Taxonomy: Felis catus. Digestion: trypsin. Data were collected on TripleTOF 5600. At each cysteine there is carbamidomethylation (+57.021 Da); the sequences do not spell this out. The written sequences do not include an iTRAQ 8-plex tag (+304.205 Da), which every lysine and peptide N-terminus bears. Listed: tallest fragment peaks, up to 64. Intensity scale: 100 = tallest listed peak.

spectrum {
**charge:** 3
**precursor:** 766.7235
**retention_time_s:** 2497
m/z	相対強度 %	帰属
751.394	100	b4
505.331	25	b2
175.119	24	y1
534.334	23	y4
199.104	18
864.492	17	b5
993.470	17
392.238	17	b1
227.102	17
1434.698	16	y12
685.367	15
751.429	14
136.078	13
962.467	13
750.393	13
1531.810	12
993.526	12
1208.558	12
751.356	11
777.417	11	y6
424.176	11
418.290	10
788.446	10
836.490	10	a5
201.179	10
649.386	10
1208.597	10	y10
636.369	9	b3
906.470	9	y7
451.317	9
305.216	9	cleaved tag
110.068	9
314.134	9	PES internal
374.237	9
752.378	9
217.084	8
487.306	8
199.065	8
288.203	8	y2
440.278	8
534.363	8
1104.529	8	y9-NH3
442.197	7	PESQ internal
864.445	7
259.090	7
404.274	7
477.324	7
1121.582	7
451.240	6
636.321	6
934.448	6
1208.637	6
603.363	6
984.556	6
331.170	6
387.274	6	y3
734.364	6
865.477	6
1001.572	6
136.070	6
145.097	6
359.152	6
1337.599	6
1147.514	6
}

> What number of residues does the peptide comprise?
The peptide is 17 residues long.

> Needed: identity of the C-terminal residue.
R (arginine).

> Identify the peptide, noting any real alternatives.
SLMDIPESQSEQDFVLR (near certain, 99%)

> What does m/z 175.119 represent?
m/z 175.119 is labelled y1, which refers to the last residue (R), charge 1+.

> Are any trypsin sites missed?
No.

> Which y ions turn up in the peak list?
y1, y2, y3, y4, y6, y7, y10 and y12.